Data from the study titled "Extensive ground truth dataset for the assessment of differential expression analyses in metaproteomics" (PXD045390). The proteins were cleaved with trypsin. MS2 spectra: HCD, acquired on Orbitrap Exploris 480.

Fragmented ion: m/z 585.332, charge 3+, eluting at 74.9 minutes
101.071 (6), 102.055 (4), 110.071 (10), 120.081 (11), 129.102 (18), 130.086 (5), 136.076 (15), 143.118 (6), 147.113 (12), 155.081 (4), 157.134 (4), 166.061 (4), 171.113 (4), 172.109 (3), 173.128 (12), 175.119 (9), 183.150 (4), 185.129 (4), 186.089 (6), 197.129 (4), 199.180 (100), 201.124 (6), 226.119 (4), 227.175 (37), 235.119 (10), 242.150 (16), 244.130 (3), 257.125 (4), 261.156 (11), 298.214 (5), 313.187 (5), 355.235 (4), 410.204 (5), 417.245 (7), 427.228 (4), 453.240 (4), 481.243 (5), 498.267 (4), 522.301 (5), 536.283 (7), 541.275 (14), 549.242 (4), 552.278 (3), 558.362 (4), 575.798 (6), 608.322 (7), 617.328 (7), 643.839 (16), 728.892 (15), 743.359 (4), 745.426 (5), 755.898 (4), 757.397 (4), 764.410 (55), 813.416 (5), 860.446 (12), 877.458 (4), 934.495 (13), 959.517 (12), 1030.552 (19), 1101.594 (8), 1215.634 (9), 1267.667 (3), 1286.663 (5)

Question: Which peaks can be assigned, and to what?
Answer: 147.113 = y1+ +K, 261.156 = y2+ +N, 417.245 = y4+ +GV, 617.328 = y6+ +AE, 745.426 = y7+ +K, 860.446 = y8+ +D, 959.517 = y9+ +V, 1030.552 = y10+ +A, 1101.594 = y11+ +A, 1215.634 = y12+ +N, 608.322 = y12++, 1286.663 = y13+ +A, 643.839 = y13++, 728.892 = y15++ +GI, 764.410 = y16++ +A, 227.175 = b2+ +LI, 298.214 = b3+ +A, 355.235 = b4+ +G, 129.102 = y1-H2O+, 130.086 = y1-NH3+, 244.130 = y2-NH3+, 755.898 = y16-NH3++, 199.180 = a2+, 143.118 = int GI-CO, 157.134 = int IA-CO, 171.113 = int GI, 185.129 = int IA, 186.089 = int AN, 242.150 = int IAG, 257.125 = int ANA, 313.187 = int AGIA, 102.055 = Imm-E

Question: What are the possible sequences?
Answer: LIAGIANAAVDKAEGVNK
Reliability: 99%

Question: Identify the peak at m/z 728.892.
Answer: You are looking at y15++ at m/z 728.892, which corresponds to the last 15 residues (GIANAAVDKAEGVNK), charge 2+.

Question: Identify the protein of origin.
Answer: Phage-related protein (RL3579, Q1MDA9, Rhizobium johnstonii), residues 182 to 199 (shared; other genes: 6).

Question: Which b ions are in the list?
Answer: b2, b3 and b4.